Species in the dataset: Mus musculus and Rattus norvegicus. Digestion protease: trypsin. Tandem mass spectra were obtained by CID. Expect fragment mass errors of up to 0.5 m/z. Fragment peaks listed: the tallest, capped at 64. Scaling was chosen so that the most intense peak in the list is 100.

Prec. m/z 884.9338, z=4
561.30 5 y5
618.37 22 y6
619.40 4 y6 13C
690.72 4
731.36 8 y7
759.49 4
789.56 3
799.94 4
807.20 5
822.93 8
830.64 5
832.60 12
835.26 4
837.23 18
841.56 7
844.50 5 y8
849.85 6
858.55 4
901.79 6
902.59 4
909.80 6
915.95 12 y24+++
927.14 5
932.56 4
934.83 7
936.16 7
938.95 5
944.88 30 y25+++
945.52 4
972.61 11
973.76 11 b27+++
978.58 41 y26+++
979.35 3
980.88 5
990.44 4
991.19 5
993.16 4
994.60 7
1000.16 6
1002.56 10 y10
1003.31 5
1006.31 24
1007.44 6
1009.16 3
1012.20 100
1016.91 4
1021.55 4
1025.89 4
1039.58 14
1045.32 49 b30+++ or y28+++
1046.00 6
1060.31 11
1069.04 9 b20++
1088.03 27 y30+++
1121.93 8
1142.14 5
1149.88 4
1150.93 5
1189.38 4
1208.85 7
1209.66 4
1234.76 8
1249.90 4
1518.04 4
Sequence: SSTGAVTTSNYANWVQEKPDHLFTGLIGGTNNR picked at isotope +1
Reliability: possible
Not ruled out: SSTGAVTTSNYANWVQ(+0.98)EKPDHLFTGLIGGTNNR (unlikely); SSTGAVTTSNYAN(+0.98)WVQEKPDHLFTGLIGGTNNR (unlikely)
Precursor neutral mass: 3535.706 Da (M+1 peak)